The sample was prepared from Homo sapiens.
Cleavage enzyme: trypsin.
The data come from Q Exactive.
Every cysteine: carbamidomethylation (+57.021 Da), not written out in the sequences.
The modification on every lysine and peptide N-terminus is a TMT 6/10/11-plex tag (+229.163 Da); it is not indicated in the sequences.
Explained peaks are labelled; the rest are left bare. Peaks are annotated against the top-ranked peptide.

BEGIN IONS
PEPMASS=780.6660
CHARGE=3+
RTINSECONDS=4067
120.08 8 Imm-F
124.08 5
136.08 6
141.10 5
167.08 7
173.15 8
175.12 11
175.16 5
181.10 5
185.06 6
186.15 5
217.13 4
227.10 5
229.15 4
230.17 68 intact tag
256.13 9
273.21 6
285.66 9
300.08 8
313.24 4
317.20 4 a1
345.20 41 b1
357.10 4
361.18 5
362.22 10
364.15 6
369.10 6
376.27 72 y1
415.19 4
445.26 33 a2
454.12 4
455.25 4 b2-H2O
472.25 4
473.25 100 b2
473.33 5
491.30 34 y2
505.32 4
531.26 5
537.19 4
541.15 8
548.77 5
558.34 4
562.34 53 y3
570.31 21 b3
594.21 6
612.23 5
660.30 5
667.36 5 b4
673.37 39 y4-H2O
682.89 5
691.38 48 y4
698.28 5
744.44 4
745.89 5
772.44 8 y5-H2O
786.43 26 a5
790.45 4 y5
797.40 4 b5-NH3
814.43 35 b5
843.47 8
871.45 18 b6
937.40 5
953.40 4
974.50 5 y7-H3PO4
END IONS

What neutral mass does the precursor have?
2338.976 Da, calculated as (m/z − 1.00728) × 3.

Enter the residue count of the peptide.
A total of 16 residues.

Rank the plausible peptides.
DQPPFGDS[Phospho]DDS[Phospho]VEADK (prob. 99%)

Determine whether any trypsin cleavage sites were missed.
Count: 0.

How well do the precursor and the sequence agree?
Calc. m/z 780.6623, error +4.8 ppm.

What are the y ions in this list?
y1, y2, y3, y4 and y5.

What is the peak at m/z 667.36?
m/z 667.36, ion b4, the first 4 residues (DQPP), charge 1+.